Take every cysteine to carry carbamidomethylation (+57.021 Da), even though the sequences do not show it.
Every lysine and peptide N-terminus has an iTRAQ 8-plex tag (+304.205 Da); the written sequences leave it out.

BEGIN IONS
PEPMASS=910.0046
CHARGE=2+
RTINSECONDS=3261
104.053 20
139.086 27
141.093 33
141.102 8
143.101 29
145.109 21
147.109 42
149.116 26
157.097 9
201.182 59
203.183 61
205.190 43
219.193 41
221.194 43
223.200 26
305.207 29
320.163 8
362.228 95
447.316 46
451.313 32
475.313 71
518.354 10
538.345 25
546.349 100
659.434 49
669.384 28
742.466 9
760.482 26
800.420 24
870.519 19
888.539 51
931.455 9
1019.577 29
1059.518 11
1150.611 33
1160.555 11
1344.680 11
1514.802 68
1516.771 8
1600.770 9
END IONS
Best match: GLALTQMMMSK, 0.99
Modifications: only the fixed ones; Molecular formula: C64[13C]14H139N19[15N]2O21S3; Monoisotopic mass: 1818.0027 Da; Mass error: -4.4 ppm; Bonds covered: 10 of 10; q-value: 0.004; Measured neutral mass: 1817.995 Da; Residues whose order the peaks leave open: none
Explained peaks: 451.313 = y1 +K | 538.345 = y2 +S | 669.384 = y3 +M | 800.420 = y4 +M | 931.455 = y5 +M | 1059.518 = y6 +Q | 1160.555 = y7 +T | 1344.680 = y9 +AL | 362.228 = b1 +G | 475.313 = b2 +L | 546.349 = b3 +A | 659.434 = b4 +L | 760.482 = b5 +T | 888.539 = b6 +Q | 1019.577 = b7 +M | 1150.611 = b8 +M | 742.466 = b5-H2O | 870.519 = b6-H2O | 447.316 = a2 | 518.354 = a3 | 104.053 = Imm-M | 305.207 = cleaved tag

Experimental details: The protease here was trypsin. The instrument in this experiment was Q Exactive.